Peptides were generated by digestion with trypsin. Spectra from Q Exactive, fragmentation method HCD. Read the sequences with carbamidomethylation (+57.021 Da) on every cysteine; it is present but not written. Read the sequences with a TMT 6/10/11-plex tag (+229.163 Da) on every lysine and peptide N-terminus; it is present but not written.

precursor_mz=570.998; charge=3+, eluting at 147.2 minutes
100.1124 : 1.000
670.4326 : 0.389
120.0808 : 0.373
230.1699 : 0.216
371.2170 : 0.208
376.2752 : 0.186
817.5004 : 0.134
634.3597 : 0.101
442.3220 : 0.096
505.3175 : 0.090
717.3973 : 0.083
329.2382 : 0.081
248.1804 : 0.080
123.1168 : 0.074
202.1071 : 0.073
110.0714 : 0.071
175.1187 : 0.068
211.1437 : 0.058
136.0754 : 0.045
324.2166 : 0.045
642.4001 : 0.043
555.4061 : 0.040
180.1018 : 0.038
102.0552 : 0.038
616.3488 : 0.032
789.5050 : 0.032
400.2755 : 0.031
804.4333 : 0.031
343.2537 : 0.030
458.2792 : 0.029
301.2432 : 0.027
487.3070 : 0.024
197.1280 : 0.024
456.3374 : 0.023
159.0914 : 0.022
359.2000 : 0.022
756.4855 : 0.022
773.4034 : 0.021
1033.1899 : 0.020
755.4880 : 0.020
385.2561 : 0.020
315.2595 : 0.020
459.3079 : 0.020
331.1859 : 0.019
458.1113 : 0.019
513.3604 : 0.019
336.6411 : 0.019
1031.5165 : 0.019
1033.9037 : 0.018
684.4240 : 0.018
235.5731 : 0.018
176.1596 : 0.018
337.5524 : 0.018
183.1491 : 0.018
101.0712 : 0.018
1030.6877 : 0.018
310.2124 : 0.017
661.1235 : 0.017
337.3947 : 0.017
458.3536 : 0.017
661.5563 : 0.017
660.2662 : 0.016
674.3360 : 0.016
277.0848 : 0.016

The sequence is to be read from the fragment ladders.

Precursor m/z = 570.998, charge = 3+, neutral mass = 1709.972 Da.

The y ladder begins at 19.018 (water plus a proton) and is read from the C-terminus:
y1 376.2752: +357.2574 = K(+229.16)
y2 505.3175: +129.0423 = E
y3 634.3597: +129.0422 = E
Whole peptide (MH+) minus the last y ion: 1076.62 = a gap (residues unknown)

b series, read from the N-terminus, beginning at a proton (1.007):
b1 329.2382: +328.2309 = V with the terminal +229.16
b2 442.3220: +113.0838 = L/I
b3 555.4061: +113.0841 = L/I
b4 670.4326: +115.0265 = D
b5 817.5004: +147.0678 = F

Between the cleavages of b 817.5004 and y 634.3597, by the precursor mass: 260.13 = a mass that would fit L/I + M(+15.99), or P + Y

From these steps alone: VLLDF[260.13]EEK. Any L could be I.

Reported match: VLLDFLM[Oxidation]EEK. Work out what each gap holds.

LM[Oxidation] weighs 260.119, for the gap of 260.13.
Total: 1709.968 Da calculated, 1709.972 Da from the precursor.

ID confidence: 99%
Annotation: {"102.0552": "imm. E", "120.0808": "imm. F", "230.1699": "intact tag", "301.2432": "a1", "329.2382": "b1", "376.2752": "y1", "442.3220": "b2", "487.3070": "y2-H2O", "505.3175": "y2", "555.4061": "b3", "616.3488": "y3-H2O", "634.3597": "y3", "670.4326": "b4", "717.3973": "y4-CH4SO", "789.5050": "a5", "817.5004": "b5"}